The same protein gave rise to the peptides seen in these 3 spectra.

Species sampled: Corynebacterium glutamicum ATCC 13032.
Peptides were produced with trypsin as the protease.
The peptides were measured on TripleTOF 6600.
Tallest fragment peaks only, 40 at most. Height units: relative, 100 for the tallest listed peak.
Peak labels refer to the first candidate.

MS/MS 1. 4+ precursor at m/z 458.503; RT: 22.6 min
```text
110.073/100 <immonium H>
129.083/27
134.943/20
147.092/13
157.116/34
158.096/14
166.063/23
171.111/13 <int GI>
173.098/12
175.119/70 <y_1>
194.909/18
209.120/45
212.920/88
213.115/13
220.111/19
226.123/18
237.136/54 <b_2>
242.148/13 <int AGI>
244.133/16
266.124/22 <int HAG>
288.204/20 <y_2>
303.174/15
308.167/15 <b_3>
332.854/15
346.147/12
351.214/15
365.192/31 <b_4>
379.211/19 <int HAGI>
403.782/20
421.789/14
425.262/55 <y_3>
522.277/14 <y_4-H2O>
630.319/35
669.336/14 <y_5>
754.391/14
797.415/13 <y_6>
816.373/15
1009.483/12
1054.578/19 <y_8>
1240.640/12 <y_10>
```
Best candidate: VHAGILADTRKEDHLR [almost certain, 99%]

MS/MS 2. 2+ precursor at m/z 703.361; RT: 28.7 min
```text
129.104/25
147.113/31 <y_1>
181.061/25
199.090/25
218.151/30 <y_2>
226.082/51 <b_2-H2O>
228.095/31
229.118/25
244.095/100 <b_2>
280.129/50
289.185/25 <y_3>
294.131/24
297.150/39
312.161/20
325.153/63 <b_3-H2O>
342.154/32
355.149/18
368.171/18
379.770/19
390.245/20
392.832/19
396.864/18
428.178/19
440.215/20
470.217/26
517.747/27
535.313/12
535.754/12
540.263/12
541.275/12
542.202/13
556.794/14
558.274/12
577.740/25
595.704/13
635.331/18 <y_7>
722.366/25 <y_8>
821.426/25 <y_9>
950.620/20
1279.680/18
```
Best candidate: ENVEIVSTGSTAAK [almost certain, 99%]

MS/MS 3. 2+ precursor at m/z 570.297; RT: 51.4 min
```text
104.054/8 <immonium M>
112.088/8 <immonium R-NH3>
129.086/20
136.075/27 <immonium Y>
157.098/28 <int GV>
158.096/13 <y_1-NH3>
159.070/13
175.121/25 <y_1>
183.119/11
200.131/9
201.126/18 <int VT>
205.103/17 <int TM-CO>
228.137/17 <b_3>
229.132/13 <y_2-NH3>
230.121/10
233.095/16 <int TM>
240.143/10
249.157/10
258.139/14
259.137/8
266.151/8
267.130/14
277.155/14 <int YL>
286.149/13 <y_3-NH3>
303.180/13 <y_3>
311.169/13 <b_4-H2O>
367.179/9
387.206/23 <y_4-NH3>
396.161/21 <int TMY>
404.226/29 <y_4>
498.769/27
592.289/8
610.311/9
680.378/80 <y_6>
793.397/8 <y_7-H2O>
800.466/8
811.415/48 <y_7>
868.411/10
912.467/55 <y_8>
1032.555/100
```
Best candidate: AGVTMYLTGAR [almost certain, 99%]

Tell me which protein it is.
Bifunctional purine biosynthesis protein PurH (purH, Q8NS21).

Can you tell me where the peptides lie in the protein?
ENVEIVSTGSTAAK (31-44), VHAGILADTRKEDHLR (76-91), AGVTMYLTGAR (506-516).

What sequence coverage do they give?
Coverage by residue: 41 of 520 (8%).